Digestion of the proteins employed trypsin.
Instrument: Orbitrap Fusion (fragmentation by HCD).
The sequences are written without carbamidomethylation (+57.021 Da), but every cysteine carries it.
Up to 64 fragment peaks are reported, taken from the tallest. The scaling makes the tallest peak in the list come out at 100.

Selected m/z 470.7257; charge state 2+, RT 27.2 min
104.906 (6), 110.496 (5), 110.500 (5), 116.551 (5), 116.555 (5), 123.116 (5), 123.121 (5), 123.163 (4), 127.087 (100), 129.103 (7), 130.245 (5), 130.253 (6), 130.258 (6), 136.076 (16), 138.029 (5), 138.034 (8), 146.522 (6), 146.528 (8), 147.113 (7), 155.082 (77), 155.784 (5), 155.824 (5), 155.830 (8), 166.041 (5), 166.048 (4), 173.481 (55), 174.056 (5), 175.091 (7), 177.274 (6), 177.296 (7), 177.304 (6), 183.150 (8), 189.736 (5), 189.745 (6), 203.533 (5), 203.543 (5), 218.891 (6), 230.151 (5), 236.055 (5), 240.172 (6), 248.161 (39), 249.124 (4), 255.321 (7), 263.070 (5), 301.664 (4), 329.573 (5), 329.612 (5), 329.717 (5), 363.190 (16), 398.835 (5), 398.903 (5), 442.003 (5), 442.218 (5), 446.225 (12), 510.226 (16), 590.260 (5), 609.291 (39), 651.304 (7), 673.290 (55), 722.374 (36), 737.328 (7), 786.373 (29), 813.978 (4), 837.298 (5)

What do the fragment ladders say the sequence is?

Charge 2+ and m/z 470.7257 put the neutral mass of the precursor at 939.437 Da.

y ladder, starting at 19.018 for water plus a proton, read from the C-terminus:
y1 147.113: +128.095 = K
y2 248.161: +101.048 = T
y3 363.190: +115.029 = D
y4 510.226: +147.036 = M(+15.99)
y5 673.290: +163.064 = Y
y6 786.373: +113.083 = L/I
Difference between MH+ and the last y ion: 154.07 = possibly G + P

From these steps alone: {154.07}LYM(ox)DTK. I and L are not distinguished.

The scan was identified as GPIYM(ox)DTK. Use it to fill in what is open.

154.07 Da is GP, whose residues add up to 154.074.
The peptide's calculated mass is 939.437 Da.

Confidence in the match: near certain, 99%
Annotated peaks: a2+ at 127.09; b2+ at 155.08; y5+ at 673.29; y5-CH4SO+ at 609.29; y2+ at 248.16; y6-CH4SO+ at 722.37; y6+ at 786.37; y3+ at 363.19; imm(Y) at 136.08; y4+ at 510.23; y4-CH4SO+ at 446.23; y1-H2O+ at 129.10; y1+ at 147.11; a3+ at 240.17; y7++ at 442.22; M(ox)D internal at 263.07; y2-H2O+ at 230.15